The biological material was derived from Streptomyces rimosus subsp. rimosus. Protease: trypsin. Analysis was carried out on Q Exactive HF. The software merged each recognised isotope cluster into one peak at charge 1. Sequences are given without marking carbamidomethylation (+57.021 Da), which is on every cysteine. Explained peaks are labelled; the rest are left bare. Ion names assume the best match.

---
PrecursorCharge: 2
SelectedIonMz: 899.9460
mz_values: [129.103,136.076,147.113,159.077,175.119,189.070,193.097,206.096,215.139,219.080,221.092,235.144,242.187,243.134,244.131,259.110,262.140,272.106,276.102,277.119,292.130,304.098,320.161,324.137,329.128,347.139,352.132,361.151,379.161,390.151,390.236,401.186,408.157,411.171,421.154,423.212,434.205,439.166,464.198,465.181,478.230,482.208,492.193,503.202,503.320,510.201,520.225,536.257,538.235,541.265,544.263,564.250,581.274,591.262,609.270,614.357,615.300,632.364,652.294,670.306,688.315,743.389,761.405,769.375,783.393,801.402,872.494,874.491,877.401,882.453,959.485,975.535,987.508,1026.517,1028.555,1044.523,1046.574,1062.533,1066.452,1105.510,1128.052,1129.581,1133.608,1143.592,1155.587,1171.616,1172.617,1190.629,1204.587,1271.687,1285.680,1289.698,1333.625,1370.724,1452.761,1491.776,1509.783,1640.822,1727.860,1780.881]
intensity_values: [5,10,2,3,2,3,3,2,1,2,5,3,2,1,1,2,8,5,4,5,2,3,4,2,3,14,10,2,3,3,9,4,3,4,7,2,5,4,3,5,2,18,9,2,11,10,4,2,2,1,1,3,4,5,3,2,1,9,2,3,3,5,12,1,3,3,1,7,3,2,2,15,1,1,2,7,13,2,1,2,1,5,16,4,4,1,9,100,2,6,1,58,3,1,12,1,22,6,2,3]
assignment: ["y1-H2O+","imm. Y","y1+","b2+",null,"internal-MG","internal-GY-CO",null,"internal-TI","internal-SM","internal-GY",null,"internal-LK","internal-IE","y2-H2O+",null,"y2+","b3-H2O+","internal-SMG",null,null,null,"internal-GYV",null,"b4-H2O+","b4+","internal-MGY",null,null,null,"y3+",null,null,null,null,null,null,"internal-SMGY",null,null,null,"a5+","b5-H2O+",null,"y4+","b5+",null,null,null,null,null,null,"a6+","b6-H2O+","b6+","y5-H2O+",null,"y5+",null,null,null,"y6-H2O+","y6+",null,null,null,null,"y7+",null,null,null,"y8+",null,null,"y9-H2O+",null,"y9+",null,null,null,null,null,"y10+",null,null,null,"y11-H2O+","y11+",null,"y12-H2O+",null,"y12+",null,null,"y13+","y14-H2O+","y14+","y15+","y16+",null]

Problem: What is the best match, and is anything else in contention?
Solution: ASMGYVGSATIEELKDK (99%)

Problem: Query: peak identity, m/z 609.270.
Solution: m/z 609.270 corresponds to b6+, i.e. the first 6 residues (ASMGYV), charge 1+.

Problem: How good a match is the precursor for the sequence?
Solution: The m/z should be 899.9482 in theory, so the error is -2.5 ppm.

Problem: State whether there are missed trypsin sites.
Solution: 1, located after K15.

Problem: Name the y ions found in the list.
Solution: y1, y2, y3, y4, y5, y6, y7, y8, y9, y10, y11, y12, y13, y14, y15 and y16.